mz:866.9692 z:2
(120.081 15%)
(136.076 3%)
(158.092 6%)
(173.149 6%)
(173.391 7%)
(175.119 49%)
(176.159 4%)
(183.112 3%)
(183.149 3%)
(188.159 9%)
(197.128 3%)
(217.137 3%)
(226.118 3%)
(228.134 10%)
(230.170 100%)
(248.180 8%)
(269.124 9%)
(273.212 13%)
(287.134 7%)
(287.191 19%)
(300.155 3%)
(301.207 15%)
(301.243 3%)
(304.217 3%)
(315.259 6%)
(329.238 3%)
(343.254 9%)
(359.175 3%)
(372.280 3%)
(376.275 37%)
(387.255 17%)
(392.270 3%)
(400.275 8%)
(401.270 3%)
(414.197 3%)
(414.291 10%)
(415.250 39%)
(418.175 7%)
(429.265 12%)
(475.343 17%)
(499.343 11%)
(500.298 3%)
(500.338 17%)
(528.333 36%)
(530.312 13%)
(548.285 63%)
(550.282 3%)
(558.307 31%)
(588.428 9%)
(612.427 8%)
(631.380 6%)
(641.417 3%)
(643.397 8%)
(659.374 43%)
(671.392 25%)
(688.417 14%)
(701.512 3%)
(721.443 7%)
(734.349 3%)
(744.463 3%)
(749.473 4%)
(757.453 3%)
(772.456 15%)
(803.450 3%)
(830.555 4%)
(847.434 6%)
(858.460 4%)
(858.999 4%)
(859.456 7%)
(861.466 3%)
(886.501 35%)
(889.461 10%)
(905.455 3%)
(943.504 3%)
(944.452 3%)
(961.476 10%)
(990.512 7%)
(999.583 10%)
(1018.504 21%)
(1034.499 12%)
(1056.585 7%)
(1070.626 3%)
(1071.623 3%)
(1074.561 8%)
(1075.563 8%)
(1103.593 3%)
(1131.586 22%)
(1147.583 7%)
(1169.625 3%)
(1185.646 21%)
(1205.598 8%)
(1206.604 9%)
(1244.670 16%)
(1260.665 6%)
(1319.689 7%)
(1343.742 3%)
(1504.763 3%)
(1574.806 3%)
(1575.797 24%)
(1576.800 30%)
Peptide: [+229.1629]-GQLMLNLADLMER
Est. probability: 99%
Theoretical neutral mass: 1731.9215 Da
Precursor mass error: +1.4 ppm
Explained intensity: 49%
Peak labels:
158.092 y1-NH3
175.119 y1
230.170 tag ion
287.134 y2-NH3
287.191 b1
300.155 LAD internal
359.175 MLN internal
387.255 a2
414.197 NLAD internal
415.250 b2
418.175 y3-NH3
500.338 a3
528.333 b3
548.285 y4
631.380 a4
659.374 b4
734.349 y6
744.463 a5
772.456 b5
847.434 y7
858.460 parent-NH3++
886.501 b6
944.452 y8-NH3
961.476 y8
999.583 b7
1070.626 b8
1071.623 b8 iso1
1074.561 y9
1075.563 y9 iso1
1185.646 b9
1205.598 y10
1206.604 y10 iso1

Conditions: The specimen is from Drosophila melanogaster. The sample: run type: fraction series; strain: w1118; material: thorax (skeletal muscle), male; mixed conditions: age 1 week and 8 weeks; fraction: 7. For digestion, trypsin was used. Note that the data were acquired on Orbitrap Fusion with HCD fragmentation.